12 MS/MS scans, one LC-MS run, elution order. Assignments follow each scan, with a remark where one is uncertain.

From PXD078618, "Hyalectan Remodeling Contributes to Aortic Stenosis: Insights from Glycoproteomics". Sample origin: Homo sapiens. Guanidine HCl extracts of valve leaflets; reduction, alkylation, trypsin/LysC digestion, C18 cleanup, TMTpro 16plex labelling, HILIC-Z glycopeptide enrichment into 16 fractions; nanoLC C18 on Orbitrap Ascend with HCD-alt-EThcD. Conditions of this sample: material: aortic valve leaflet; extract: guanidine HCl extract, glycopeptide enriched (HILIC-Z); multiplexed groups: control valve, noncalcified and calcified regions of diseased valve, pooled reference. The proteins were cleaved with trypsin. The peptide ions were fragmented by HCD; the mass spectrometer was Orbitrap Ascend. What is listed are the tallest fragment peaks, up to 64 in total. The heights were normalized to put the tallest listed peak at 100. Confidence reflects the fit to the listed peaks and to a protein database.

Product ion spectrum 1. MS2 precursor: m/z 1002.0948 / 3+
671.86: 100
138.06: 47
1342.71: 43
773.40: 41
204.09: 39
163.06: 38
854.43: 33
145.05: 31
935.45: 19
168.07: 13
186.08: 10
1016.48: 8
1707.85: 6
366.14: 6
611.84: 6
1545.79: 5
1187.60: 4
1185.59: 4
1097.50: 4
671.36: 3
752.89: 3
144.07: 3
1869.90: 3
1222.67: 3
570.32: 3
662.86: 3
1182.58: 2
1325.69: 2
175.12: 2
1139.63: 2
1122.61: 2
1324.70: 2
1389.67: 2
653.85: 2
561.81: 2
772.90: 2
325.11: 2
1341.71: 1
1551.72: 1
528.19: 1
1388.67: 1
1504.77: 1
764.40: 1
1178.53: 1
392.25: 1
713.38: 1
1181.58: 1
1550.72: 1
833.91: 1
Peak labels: 138.06 ox HexNAc fragment, 144.07 ox HexNAc fragment, 168.07 ox HexNAc-2H2O, 175.12 y1, 186.08 ox HexNAc-H2O, 204.09 ox HexNAc, 366.14 ox HexHexNAc, 392.25 b1, 528.19 ox Hex2HexNAc, 570.32 Y0(2+), 671.86 Y1(2+), 773.40 Y2(2+), 854.43 Y3(2+), 935.45 Y4(2+), 1016.48 Y5(2+), 1139.63 Y0, 1342.71 Y1, 1545.79 Y2, 1707.85 Y3, 1869.90 Y4
Best candidate: [TMTpro]-SLSN[Glycan:HexNAc2Hex9]STAR [90%]
Modified residues: a TMTpro tag on the N-terminus and an N-glycan of composition HexNAc2Hex9 on N4
Molecular formula: C110[13C]7H199N15[15N]2O72
Calculated mass: 3003.2609 Da
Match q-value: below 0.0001
From protein: Serpin H1 (SERPINH1, P50454)
Residues the ladder does not order: L2-A7

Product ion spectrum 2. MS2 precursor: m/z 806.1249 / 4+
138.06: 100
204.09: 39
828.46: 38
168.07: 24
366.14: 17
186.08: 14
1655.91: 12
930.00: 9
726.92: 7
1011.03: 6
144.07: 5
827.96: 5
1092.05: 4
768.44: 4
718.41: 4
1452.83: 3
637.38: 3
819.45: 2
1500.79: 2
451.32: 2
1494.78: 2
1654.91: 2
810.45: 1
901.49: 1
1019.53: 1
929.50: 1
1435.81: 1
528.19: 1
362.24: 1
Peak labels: 138.06 ox HexNAc fragment, 144.07 ox HexNAc fragment, 168.07 ox HexNAc-2H2O, 186.08 ox HexNAc-H2O, 204.09 ox HexNAc, 362.24 b1, 366.14 ox HexHexNAc, 451.32 y1, 528.19 ox Hex2HexNAc, 637.38 y3, 726.92 Y0(2+), 828.46 Y1(2+), 901.49 Y1+Fuc(2+), 930.00 Y2(2+), 1011.03 Y3(2+), 1092.05 Y4(2+), 1452.83 Y0, 1655.91 Y1
Best candidate: [TMTpro]-GPN[Glycan:HexNAc4Hex5Fuc1]GSVGEK[TMTpro] [90%]
Modified residues: a TMTpro tag on the N-terminus, an N-glycan of composition HexNAc4Hex5Fuc1 on N3 and a TMTpro tag on K9
Molecular formula: C118[13C]14H219N17[15N]4O69
Calculated mass: 3220.4625 Da
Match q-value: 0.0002
From protein: Collagen alpha-1(XV) chain (COL15A1, P39059)
Residues the ladder does not order: P2-V6, G7-E8

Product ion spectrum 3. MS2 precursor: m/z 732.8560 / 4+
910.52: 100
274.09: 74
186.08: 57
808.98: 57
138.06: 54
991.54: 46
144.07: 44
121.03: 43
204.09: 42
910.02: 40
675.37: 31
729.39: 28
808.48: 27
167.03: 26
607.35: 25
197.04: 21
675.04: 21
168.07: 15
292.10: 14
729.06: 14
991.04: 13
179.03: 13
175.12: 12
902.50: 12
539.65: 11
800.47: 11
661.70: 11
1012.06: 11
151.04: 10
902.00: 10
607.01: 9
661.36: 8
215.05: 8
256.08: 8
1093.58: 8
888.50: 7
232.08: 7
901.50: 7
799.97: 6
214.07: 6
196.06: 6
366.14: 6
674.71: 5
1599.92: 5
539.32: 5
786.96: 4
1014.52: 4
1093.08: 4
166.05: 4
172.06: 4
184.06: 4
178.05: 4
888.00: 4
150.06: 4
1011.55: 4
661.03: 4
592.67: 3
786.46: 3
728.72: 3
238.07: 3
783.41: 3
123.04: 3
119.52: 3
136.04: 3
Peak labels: none
Best candidate: unknown

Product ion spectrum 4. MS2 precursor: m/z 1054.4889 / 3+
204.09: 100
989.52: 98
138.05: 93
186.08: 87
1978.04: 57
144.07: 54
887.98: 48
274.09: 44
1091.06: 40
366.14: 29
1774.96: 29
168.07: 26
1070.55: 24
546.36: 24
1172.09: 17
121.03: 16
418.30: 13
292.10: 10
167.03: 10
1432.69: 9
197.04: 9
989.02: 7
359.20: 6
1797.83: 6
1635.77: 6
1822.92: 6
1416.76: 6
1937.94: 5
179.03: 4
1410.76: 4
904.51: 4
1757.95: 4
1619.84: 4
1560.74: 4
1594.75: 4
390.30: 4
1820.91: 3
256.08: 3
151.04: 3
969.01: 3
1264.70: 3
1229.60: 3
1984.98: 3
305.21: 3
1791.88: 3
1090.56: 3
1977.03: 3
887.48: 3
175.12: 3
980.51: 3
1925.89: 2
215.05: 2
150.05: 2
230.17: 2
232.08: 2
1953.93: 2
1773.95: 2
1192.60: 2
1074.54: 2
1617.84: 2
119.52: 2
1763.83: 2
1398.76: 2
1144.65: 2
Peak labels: none
Best candidate: no peptide assigned

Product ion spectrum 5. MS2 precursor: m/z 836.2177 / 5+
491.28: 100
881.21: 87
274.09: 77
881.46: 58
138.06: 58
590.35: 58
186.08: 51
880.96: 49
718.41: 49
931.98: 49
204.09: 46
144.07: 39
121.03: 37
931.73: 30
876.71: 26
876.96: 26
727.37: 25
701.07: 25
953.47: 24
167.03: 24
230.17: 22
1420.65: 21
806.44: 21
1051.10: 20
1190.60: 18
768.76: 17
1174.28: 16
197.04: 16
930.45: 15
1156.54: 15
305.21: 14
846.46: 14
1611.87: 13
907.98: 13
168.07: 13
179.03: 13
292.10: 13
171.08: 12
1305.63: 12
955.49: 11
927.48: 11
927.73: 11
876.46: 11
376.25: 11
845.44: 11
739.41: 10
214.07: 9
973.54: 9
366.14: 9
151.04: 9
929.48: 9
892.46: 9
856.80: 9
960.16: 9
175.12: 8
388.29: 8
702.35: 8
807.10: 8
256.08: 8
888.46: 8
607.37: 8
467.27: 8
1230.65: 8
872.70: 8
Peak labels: none
Best candidate: unknown

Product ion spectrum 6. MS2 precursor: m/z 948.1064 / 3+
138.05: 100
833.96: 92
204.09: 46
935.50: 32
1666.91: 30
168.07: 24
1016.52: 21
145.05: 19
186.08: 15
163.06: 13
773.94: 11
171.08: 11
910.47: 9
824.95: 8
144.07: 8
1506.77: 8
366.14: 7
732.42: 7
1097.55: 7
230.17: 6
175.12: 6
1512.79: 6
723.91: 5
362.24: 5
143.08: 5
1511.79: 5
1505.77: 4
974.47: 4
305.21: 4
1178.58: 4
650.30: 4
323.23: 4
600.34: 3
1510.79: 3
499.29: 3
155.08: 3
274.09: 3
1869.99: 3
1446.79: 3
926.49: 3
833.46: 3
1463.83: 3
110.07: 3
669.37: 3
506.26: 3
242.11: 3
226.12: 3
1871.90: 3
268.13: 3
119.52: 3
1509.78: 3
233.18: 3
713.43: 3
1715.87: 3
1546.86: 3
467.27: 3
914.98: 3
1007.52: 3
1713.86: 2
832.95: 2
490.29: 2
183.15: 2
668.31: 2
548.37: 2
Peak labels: 110.07 imm(H), 138.05 ox HexNAc fragment, 144.07 ox HexNAc fragment, 168.07 ox HexNAc-2H2O, 175.12 y1, 186.08 ox HexNAc-H2O, 204.09 ox HexNAc, 305.21 tag ion, 362.24 b1, 366.14 ox HexHexNAc, 499.29 b2, 600.34 b3, 713.43 b4, 732.42 Y0(2+), 833.96 Y1(2+), 935.50 Y2(2+), 1016.52 Y3(2+), 1097.55 Y4(2+), 1178.58 Y5(2+), 1463.83 Y0, 1666.91 Y1, 1869.99 Y2
Best candidate: [TMTpro]-GHTLTLN[Glycan:HexNAc2Hex6]FTR [90%]
Modified residues: a TMTpro tag on the N-terminus and an N-glycan of composition HexNAc2Hex6 on N7
Molecular formula: C111[13C]7H193N19[15N]2O58
Calculated mass: 2841.2974 Da
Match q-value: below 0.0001
From protein: Lysosome-associated membrane glycoprotein 1 (LAMP1, P11279)
Residues the ladder does not order: T5-T9

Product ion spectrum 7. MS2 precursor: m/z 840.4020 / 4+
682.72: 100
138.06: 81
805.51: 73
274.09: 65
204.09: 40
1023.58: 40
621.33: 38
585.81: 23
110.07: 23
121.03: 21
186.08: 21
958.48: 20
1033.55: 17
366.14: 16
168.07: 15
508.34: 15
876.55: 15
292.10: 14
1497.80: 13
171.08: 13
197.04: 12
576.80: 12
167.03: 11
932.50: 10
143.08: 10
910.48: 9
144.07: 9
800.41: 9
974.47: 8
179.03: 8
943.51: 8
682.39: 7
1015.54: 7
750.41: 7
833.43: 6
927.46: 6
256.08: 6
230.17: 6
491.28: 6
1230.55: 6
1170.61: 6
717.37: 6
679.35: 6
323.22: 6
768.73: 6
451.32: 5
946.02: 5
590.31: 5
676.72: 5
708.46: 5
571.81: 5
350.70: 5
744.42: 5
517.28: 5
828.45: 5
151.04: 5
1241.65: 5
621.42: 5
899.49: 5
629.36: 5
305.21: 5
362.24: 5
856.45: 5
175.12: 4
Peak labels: 110.07 imm(H), 138.06 ox HexNAc fragment, 144.07 ox HexNAc fragment, 168.07 ox HexNAc-2H2O, 186.08 ox HexNAc-H2O, 204.09 ox HexNAc, 274.09 ox NeuAc-H2O, 292.10 ox NeuAc, 305.21 tag ion, 366.14 ox HexHexNAc, 451.32 y1, 508.34 y2, 576.80 b9-18(2+), 585.81 b9(2+), 621.33 b10(2+), 621.42 y3, 629.36 b4-18, 682.72 Y0(3+), 708.46 y4, 750.41 Y1(3+), 805.51 y5, 833.43 b6, 876.55 y6, 932.50 b7, 1015.54 b8-18, 1023.58 Y0(2+), 1033.55 b8, 1170.61 b9, 1241.65 b10
Best candidate: [TMTpro]-STGPEGVTHAPSLGK[TMTpro] plus O-linked sugar of composition HexNAc2Hex2NeuAc2 (+1312.455 Da), site not determined [90%]

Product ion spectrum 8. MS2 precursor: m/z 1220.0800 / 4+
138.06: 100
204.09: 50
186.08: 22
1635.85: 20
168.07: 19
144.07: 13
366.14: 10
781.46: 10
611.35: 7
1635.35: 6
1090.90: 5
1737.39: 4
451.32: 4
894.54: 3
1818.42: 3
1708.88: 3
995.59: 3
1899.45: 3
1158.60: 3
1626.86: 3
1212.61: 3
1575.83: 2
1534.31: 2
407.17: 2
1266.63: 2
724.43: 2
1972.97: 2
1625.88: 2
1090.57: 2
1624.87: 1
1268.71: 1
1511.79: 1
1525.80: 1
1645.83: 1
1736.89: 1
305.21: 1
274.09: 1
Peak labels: 138.06 ox HexNAc fragment, 144.07 ox HexNAc fragment, 168.07 ox HexNAc-2H2O, 186.08 ox HexNAc-H2O, 204.09 ox HexNAc, 305.21 tag ion, 366.14 ox HexHexNAc, 451.32 y1, 611.35 y2, 724.43 y3, 781.46 y4, 894.54 y5, 995.59 y6, 1090.57 Y1(3+), 1090.90 Y1(3+) iso1, 1268.71 y8, 1511.79 y10, 1624.87 y11, 1625.88 y11 iso1, 1635.35 Y1(2+), 1635.85 Y1(2+) iso1, 1736.89 Y2(2+), 1737.39 Y2(2+) iso1
Best candidate: [TMTpro]-RLNLTHC[Carbamidomethyl]QDINEC[Carbamidomethyl]LTLGLC[Carbamidomethyl]K[TMTpro] plus an N-glycan near 1810 Da; its composition is open, taking the precursor as the M+1 isotope peak [90%]

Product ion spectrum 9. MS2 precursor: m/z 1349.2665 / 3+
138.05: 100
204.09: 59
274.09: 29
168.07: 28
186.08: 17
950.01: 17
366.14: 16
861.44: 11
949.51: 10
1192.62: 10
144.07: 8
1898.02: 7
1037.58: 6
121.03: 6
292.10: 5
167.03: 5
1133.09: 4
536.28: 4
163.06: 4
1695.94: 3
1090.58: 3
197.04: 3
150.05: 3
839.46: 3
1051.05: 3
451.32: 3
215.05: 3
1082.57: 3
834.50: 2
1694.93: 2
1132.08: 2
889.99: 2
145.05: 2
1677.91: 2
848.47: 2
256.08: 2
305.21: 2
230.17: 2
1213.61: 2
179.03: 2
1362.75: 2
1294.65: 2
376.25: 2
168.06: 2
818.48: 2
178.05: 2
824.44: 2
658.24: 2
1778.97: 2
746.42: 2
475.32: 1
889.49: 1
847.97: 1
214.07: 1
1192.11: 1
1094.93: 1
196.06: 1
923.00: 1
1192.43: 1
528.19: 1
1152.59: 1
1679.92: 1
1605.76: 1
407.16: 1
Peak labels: 138.05 ox HexNAc fragment, 144.07 ox HexNAc fragment, 168.07 ox HexNAc-2H2O, 186.08 ox HexNAc-H2O, 204.09 ox HexNAc, 274.09 ox NeuAc-H2O, 292.10 ox NeuAc, 305.21 tag ion, 366.14 ox HexHexNAc, 376.25 b1, 451.32 y1, 528.19 ox Hex2HexNAc, 536.28 b2, 746.42 b4, 834.50 y5, 847.97 Y0(2+), 848.47 Y0(2+) iso1, 861.44 b5, 1051.05 Y2(2+), 1132.08 Y3(2+), 1694.93 Y0, 1695.94 Y0 iso1, 1898.02 Y1
Best candidate: [TMTpro]-AC[Carbamidomethyl]PLDPATNK[TMTpro], glycosylated (about 2351 Da of glycan, composition uncertain) [90%]

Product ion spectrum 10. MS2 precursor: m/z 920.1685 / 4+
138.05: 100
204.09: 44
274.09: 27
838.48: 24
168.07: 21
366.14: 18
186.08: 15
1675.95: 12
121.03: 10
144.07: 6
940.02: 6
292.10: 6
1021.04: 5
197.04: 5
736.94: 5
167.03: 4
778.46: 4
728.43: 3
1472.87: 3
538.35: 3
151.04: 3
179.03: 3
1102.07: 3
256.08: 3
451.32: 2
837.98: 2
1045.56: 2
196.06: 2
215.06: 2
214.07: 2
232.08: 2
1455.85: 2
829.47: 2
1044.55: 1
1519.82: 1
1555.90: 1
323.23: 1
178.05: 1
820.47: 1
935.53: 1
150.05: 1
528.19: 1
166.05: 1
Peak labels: 138.05 ox HexNAc fragment, 144.07 ox HexNAc fragment, 168.07 ox HexNAc-2H2O, 186.08 ox HexNAc-H2O, 204.09 ox HexNAc, 274.09 ox NeuAc-H2O, 292.10 ox NeuAc, 366.14 ox HexHexNAc, 451.32 y1, 528.19 ox Hex2HexNAc, 538.35 y2, 736.94 Y0(2+), 838.48 Y1(2+), 935.53 b6, 940.02 Y2(2+), 1021.04 Y3(2+), 1102.07 Y4(2+), 1472.87 Y0, 1675.95 Y1
Best candidate: [TMTpro]-GVNFN[Glycan:HexNAc4Hex5NeuAc2]VSK[TMTpro] [90%]
Modified residues: a TMTpro tag on the N-terminus, an N-glycan of composition HexNAc4Hex5NeuAc2 on N5 and a TMTpro tag on K8
Molecular formula: C138[13C]14H247N19[15N]4O79
Calculated mass: 3676.6369 Da
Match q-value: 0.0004
From protein: Plasma kallikrein (KLKB1, P03952)
Residues the ladder does not order: G1-V6

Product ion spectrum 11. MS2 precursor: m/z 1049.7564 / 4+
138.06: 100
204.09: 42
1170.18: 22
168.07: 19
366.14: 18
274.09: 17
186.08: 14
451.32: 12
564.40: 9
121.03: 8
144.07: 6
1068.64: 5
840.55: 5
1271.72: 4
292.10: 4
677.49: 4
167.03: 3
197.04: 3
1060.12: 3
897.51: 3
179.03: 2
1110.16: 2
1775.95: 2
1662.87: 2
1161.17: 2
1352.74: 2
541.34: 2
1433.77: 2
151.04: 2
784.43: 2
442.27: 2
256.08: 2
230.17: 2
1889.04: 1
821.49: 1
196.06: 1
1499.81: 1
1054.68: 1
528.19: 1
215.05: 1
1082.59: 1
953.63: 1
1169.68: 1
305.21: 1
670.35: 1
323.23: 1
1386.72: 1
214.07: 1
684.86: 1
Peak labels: 138.06 ox HexNAc fragment, 144.07 ox HexNAc fragment, 168.07 ox HexNAc-2H2O, 186.08 ox HexNAc-H2O, 204.09 ox HexNAc, 274.09 ox NeuAc-H2O, 292.10 ox NeuAc, 305.21 tag ion, 366.14 ox HexHexNAc, 442.27 b1, 451.32 y1, 528.19 ox Hex2HexNAc, 541.34 b2, 564.40 y2, 677.49 y3, 784.43 b4, 840.55 y4, 897.51 b5, 953.63 y5, 1054.68 y6, 1068.64 Y0(2+), 1082.59 b7, 1170.18 Y1(2+), 1271.72 Y2(2+), 1352.74 Y3(2+), 1433.77 Y4(2+)
Best candidate: [TMTpro]-HVNEINATIYLLK[TMTpro], glycosylated (about 2060 Da of glycan, composition uncertain) [90%]

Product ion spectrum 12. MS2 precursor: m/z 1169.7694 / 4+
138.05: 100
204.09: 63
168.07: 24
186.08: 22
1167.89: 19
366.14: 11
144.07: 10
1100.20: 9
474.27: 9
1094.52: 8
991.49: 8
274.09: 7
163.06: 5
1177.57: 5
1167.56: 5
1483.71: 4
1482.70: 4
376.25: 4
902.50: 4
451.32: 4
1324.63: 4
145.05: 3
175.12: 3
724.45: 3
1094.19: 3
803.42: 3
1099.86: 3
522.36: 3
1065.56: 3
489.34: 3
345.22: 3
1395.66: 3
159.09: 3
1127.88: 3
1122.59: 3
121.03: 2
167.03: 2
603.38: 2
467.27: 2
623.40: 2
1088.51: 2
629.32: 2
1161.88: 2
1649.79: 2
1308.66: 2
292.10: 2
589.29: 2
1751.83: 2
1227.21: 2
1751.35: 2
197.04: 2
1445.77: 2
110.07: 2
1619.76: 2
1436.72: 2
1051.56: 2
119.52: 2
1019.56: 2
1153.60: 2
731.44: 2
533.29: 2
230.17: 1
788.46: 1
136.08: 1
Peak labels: 110.07 imm(H), 136.08 imm(Y), 138.05 ox HexNAc fragment, 144.07 ox HexNAc fragment, 159.09 imm(W), 168.07 ox HexNAc-2H2O, 175.12 y1, 186.08 ox HexNAc-H2O, 204.09 ox HexNAc, 345.22 y3, 366.14 ox HexHexNAc, 376.25 b1, 474.27 y4, 489.34 b2, 589.29 y5, 603.38 b3, 731.44 b4, 788.46 b5, 803.42 y7, 902.50 b6, 991.49 y9, 1065.56 b7, 1088.51 y19(2+), 1099.86 Y0(3+), 1100.20 Y0(3+) iso1, 1122.59 b8, 1167.56 Y1(3+), 1177.57 y10, 1308.66 b9, 1324.63 y11, 1395.66 y12, 1436.72 b10, 1482.70 y13, 1483.71 y13 iso1, 1619.76 y14
Best candidate: [TMTpro]-AINQGNYGWQAGNHSAFWGMTLDEGIR carrying about 1378 Da of N-glycan of unsettled composition [90%]